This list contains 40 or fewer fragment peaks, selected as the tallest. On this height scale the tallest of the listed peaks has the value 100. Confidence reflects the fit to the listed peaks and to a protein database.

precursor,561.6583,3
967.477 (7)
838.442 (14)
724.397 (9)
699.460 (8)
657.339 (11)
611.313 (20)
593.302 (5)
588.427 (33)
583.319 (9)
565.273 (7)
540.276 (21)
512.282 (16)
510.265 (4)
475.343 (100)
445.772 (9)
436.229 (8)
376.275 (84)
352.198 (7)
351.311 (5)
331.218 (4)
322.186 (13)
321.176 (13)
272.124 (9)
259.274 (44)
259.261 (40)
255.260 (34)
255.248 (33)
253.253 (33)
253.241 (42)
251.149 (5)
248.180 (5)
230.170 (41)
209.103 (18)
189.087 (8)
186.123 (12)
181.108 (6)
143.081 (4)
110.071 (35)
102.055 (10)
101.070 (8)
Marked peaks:
- y_1 +K[TMT6plex], 376.275
- y_2 +V, 475.343
- y_3 +I, 588.427
- b_2 +TS, 189.087
- b_5 +TIH, 540.276
- b_6 +A, 611.313
- b_7 +L, 724.397
- b_8 +N, 838.442
- b_9 +E, 967.477
- y_4-NH3, 699.460
- b_3-H2O, 272.124
- b_6-H2O, 593.302
- a_5, 512.282
- a_6, 583.319
- HA-CO internal, 181.108
- HA internal, 209.103
- IH internal, 251.149
- IHA internal, 322.186
- TIH internal, 352.198
- HALN internal, 436.229
- imm. Q, 101.070
- imm. E, 102.055
- imm. H, 110.071
- whole tag, 230.170
ID: TSTIHALNEQIVK[TMT6plex]
Reliability: high
Modifications: a TMT 6/10/11-plex tag on K13
Chemical formula: C71[13C]4H128N19[15N]O23
Calculated monoisotopic mass: 1681.9566 Da
Precursor mass error: -2.1 ppm
Matched intensity: 62%
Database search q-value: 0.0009
Organism: Mytilus galloprovincialis
Neutral mass: 1681.953 Da
Residues whose order the peaks leave open: T1-S2, T3-H5

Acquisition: The sample originates from Mytilus galloprovincialis. The sample: material: oocytes; multiplexed conditions: seawater control, DMSO 1.5 M, ethylene glycol 1.5 M, each cryoprotectant with flash freezing or monitored slow freezing; fraction: 5. Digestion: trypsin. Which instrument? LTQ Orbitrap Elite.